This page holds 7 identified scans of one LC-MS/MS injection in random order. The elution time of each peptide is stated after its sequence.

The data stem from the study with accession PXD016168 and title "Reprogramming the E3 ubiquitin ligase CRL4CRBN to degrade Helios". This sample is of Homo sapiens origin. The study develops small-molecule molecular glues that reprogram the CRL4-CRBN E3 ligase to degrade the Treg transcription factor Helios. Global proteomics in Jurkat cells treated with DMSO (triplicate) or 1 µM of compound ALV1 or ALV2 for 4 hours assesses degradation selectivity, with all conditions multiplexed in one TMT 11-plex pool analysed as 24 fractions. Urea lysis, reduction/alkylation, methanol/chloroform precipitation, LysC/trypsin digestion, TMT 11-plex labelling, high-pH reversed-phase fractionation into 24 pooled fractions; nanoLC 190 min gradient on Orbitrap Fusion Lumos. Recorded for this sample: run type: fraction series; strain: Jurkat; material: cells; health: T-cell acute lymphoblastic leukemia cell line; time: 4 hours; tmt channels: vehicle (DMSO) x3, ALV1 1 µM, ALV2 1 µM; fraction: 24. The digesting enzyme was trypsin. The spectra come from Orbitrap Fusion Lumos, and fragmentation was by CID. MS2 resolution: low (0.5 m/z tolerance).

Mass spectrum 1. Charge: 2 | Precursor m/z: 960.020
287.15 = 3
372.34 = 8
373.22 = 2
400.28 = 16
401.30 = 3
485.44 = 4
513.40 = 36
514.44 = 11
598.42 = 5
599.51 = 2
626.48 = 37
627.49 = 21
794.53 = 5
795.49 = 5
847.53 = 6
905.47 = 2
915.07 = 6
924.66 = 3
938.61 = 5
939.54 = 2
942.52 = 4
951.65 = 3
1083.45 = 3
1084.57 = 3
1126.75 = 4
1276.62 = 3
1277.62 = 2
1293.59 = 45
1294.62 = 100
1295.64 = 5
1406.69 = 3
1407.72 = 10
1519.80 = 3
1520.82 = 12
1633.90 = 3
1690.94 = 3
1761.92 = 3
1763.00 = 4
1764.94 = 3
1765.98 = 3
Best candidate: (tmt)-GILIPLC(cam)ESGTC(cam)TLR
Confidence: 0.99
Peak labels:
b1	287.15
a2	372.34
b2	400.28
b2 iso1	401.30
a3	485.44
b3	513.40
b3 iso1	514.44
a4	598.42
b4	626.48
y7	794.53
y8-H2O	905.47
y9	1083.45
y11-NH3	1276.62
y11-NH3 iso1	1277.62
y11	1293.59
y12	1406.69
y13	1519.80
RT (min): 161.2

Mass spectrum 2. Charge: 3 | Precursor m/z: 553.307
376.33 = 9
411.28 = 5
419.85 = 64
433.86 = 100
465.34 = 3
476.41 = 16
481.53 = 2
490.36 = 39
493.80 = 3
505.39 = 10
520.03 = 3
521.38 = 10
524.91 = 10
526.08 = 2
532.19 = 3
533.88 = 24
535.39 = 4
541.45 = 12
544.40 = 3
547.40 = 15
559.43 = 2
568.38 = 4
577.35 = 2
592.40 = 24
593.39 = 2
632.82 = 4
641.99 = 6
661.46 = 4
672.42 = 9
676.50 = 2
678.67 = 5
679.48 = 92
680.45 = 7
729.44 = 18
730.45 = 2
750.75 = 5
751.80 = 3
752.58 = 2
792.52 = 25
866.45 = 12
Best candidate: (tmt)-QWQGHISSEK(tmt)
Confidence: 0.99
Peak labels:
y1	376.33
b5++	433.86
y6++	465.34
b6++	490.36
y7++	493.80
y2	505.39
b7-H2O++	524.91
b7++	533.88
b2	544.40
precursor-H2O+++	547.40
b8-H2O++	568.38
b8++	577.35
y3	592.40
y3 iso1	593.39
y4-H2O	661.46
b3	672.42
y4	679.48
y4 iso1	680.45
b4	729.44
b4 iso1	730.45
y5	792.52
b5	866.45
RT (min): 36.1

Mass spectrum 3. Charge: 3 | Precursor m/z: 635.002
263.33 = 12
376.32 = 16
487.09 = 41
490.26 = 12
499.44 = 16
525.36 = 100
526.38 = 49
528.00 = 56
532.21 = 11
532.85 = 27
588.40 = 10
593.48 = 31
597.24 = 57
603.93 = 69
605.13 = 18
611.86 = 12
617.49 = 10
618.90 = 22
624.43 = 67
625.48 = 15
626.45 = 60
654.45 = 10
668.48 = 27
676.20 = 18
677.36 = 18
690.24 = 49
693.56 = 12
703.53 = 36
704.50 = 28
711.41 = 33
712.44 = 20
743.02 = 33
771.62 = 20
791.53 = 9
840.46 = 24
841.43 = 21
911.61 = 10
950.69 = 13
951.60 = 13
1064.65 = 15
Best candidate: (tmt)-FQVVSC(cam)IEGEPGPVR
Confidence: 0.99
Peak labels:
y5++	263.33
y5	525.36
b7++	532.21
b8++	597.24
y6	654.45
b10++	690.24
b4	703.53
y7	711.41
y7 iso1	712.44
y8	840.46
RT (min): 129.4

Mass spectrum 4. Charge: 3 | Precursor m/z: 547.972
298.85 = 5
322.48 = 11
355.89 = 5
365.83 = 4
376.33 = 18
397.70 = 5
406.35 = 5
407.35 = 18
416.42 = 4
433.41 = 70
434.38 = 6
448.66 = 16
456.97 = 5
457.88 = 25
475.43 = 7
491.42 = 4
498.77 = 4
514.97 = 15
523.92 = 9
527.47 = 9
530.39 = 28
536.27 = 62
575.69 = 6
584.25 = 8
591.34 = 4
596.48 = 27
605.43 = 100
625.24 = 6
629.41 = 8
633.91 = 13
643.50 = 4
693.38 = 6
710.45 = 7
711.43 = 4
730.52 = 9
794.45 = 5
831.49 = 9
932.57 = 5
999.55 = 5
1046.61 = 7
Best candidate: (tmt)-WNVTTTNYGK(tmt)
Confidence: 0.99
Peak labels:
y3++	298.85
y4++	355.89
y1	376.33
y5++	406.35
b5-H2O++	407.35
y2	433.41
y2 iso1	434.38
y6++	456.97
b6-H2O++	457.88
b7-H2O++	514.97
b7++	523.92
b2	530.39
y3	596.48
b8++	605.43
b3	629.41
b9++	633.91
y4-NH3	693.38
y4	710.45
y4 iso1	711.43
b4	730.52
y5-NH3	794.45
b5	831.49
b6	932.57
b7	1046.61
RT (min): 88.5

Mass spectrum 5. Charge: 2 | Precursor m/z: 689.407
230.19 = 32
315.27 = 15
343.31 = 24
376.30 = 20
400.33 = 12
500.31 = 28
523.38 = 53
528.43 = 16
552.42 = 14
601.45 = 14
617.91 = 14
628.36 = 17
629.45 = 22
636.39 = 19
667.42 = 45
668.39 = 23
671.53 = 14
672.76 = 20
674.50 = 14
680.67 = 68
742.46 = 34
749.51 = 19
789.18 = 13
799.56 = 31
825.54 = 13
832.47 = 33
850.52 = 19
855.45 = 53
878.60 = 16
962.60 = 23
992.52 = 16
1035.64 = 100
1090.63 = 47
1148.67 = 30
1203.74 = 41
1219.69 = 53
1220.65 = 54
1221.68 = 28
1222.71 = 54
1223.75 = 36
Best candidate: (tmt)-IGQTIGYQIR
Confidence: 0.99
Peak labels:
a1	315.27
b1	343.31
b2	400.33
a3	500.31
b3	528.43
a4	601.45
b4	629.45
y5	636.39
precursor-H2O++	680.67
b5	742.46
y6	749.51
b6	799.56
y7	850.52
b7	962.60
y9	1035.64
b8	1090.63
b9	1203.74
RT (min): 86.7

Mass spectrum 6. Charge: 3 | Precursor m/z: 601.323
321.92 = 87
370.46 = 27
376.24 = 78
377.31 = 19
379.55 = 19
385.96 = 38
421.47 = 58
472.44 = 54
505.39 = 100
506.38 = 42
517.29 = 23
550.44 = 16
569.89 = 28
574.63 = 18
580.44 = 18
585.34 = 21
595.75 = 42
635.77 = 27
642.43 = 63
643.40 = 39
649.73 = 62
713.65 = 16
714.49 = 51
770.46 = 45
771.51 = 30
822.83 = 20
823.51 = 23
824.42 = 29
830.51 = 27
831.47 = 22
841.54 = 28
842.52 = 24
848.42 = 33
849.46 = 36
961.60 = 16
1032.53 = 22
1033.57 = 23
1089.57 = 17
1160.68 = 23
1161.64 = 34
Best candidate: (tmt)-EIEC(cam)SIAGAHEK(tmt)
Confidence: 0.99
Peak labels:
y3++	321.92
y1	376.24
y1 iso1	377.31
y5++	385.96
y6++	421.47
b2 or b6-H2O++	472.44
y2	505.39
y2 iso1	506.38
precursor-H2O+++	595.75
y3	642.43
b10++	649.73
y5	770.46
y6-H2O	823.51
b5-H2O	830.51
y6	841.54
b5	848.42
b6	961.60
b7	1032.53
b8	1089.57
b9	1160.68
RT (min): 43.1

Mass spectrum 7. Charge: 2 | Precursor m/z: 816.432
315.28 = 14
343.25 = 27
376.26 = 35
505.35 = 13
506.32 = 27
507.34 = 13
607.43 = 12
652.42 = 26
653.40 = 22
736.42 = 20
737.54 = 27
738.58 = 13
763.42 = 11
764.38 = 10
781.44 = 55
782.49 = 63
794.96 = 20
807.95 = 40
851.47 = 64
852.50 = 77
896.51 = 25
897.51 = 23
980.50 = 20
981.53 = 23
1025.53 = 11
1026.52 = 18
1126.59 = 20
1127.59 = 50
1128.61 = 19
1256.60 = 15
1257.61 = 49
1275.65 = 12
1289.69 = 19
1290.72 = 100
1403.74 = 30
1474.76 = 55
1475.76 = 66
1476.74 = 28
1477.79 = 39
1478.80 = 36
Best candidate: (tmt)-LYTEDEFEK(tmt)
Confidence: 0.99
Peak labels:
a1	315.28
b1	343.25
y1	376.26
y2	505.35
b2	506.32
b3	607.43
y3	652.42
b4	736.42
y4-H2O	763.42
y4	781.44
b5	851.47
y5	896.51
b6	980.50
y6	1025.53
y7	1126.59
b7	1127.59
b7 iso1	1128.61
b8	1256.60
y8	1289.69
RT (min): 97.8